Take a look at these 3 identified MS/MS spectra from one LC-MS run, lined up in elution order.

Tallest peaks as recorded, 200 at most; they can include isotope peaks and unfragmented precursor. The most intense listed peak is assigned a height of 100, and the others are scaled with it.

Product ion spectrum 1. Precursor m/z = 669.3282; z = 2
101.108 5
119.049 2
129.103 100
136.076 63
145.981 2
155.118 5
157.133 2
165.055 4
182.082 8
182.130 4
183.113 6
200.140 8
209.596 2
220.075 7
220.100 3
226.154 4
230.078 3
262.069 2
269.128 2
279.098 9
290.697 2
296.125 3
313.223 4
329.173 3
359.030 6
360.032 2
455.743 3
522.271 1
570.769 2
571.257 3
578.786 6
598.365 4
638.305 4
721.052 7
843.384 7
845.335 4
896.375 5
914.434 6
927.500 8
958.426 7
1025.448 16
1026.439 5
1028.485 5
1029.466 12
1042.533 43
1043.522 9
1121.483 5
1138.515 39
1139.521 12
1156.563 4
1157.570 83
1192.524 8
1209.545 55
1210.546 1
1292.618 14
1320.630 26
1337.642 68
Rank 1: KAIERGTGNDNY [99%]
Assignments: precursor = 1337.642; immonium Y = 136.076; y11 = 1209.545; b10 = 1042.533; y10 = 1138.515; y9 = 1025.448; y10 13C = 1139.521; y2-NH3 = 279.098; b2 = 200.140; y1 = 182.082; b9 = 927.500; y11-NH3 = 1192.524; b11++ = 578.786; b2-NH3 = 183.113; a1 = 101.108; y10-NH3 = 1121.483; y8 = 896.375; b11 = 1156.563; b5 = 598.365; b2-H2O = 182.130; b3 = 313.223; internal-ND = 230.078; y2 = 296.125; b9-NH3++ = 455.743; y11 13C = 1210.546

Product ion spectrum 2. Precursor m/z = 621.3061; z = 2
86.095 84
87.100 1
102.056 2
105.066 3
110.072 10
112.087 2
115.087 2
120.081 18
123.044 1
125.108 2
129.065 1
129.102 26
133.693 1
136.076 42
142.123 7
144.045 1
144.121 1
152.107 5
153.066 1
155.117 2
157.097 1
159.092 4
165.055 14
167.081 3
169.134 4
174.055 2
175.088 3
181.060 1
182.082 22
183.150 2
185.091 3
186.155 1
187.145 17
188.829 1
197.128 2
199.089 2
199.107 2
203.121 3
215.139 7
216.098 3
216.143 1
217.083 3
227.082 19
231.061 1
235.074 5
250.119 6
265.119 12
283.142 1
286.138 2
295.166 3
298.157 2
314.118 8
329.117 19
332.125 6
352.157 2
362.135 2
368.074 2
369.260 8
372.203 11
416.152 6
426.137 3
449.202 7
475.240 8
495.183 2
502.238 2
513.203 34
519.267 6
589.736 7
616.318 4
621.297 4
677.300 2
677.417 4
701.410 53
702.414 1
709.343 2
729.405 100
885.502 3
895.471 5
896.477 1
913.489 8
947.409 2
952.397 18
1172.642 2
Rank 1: SQRFPLPSM(ox)Y [99%]
Assignments: b6 = 729.405; immonium L/I = 86.095; a6 = 701.410; immonium Y = 136.076; y4 = 513.203; y1 = 182.082; y2 = 329.117; immonium F = 120.081; y2-CH4SO = 265.119; b3 = 372.203; b8 = 913.489; internal-PSM(ox)-H2O = 314.118; y4-CH4SO = 449.202; internal-PSM(ox) = 332.125; b4 = 519.267; y3 = 416.152; b8-H2O = 895.471; internal-SM(ox) = 235.074; b5 = 616.318; internal-PS = 185.091; internal-PS-H2O = 167.081; b2 = 216.098; b4-NH3 = 502.238; immonium R-NH3 = 112.087; immonium L/I 13C = 87.100; internal-PS-CO = 157.097; a6 13C = 702.414; b8-H2O 13C = 896.477

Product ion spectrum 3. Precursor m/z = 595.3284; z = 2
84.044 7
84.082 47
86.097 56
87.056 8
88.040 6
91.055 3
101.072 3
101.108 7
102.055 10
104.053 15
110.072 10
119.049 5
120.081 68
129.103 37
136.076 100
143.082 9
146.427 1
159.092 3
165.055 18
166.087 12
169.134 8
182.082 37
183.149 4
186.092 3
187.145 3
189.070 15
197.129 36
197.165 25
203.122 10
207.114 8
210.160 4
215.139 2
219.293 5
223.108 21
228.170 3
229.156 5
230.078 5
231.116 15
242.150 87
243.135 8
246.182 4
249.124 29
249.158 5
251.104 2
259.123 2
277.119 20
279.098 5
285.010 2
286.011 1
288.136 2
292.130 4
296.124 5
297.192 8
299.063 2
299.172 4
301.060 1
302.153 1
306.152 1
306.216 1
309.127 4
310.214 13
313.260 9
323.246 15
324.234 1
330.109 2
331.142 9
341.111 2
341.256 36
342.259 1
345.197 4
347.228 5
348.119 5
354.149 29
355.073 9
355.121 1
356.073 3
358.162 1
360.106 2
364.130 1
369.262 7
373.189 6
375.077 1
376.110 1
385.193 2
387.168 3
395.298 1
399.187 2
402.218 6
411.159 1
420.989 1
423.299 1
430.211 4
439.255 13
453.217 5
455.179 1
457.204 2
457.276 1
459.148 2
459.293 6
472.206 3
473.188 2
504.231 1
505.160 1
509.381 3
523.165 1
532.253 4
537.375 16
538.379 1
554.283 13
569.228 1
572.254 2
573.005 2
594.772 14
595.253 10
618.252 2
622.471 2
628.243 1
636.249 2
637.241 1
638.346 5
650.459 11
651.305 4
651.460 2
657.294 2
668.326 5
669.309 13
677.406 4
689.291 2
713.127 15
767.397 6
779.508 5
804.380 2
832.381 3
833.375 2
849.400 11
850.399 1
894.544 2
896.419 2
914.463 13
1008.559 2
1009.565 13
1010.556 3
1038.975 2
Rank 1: KVIPVLEDNY [99%]
Assignments: immonium Y = 136.076; immonium L/I = 86.097; immonium K-NH3 = 84.082; y1 = 182.082; b3 = 341.256; b5 = 537.375; b3-H2O = 323.246; internal-VIP = 310.214; internal-PVLED = 554.283; b8-NH3++ = 439.255; y7 = 849.400; b6 = 650.459; immonium E = 102.055; a3 = 313.260; immonium N = 87.056; a1 = 101.108; immonium E-H2O = 84.044; immonium D = 88.040; y2 = 296.124; y2-NH3 = 279.098; b7 = 779.508; internal-PVLEDN = 668.326; b2-H2O = 210.160; b2 = 228.170; a5 = 509.381; y7-NH3 = 832.381; internal-LEDN = 472.206; b8 = 894.544; y5-NH3 = 636.249; b9 = 1008.559; b6 13C = 651.460; y3 = 411.159; b3-NH3 = 324.234; b5 13C = 538.379; internal-LED = 358.162; y4-NH3 = 523.165; internal-IPVL = 423.299; y7 13C = 850.399; b3 13C = 342.259

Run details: Taxonomy: Homo sapiens. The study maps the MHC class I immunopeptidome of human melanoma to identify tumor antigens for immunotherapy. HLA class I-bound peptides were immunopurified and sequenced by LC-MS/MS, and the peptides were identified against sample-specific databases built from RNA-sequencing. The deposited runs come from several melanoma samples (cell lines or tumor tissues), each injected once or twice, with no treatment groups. The sample: extract: MHC class I immunoprecipitated peptides. The workflow contained no protease digestion step. The peptides were measured on orbitrap.